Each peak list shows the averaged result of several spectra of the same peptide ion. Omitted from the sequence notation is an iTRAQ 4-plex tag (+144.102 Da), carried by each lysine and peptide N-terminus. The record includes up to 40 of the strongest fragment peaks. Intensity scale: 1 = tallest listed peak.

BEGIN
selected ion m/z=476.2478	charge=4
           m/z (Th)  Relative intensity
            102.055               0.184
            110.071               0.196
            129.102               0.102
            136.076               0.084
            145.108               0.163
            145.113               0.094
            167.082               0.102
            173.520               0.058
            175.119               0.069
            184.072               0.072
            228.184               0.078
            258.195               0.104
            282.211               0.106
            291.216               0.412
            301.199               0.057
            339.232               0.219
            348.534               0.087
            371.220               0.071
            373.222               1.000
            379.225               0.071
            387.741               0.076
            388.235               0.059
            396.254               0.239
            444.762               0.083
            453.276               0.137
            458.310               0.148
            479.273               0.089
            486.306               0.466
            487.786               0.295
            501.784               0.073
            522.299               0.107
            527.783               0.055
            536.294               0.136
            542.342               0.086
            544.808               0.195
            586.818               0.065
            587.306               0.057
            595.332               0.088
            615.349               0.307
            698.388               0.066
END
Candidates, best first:
#1 LDLETNS(+79.97)NNNKK (prob. 98%)
Calculated monoisotopic mass: 1900.9621 Da; Backbone bonds with an ion: 9 of 11
Annotation:
b2	373.222
b3	486.306
y1	291.216
b4	615.349
y6-H3PO4 2+	487.786
y4 2+	396.254
y3 2+	339.232
y7-H3PO4 2+	544.808
Imm-E	102.055
whole tag	145.108
a3	458.310
y5 2+	453.276
y2 2+	282.211
b1	258.195
y8-H3PO4 2+	595.332
y5-NH3 2+	444.762
y4-NH3 2+	387.741
b5-H2O	698.388

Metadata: Origin (species): Plasmodium falciparum. Fragmentation was carried out by HCD.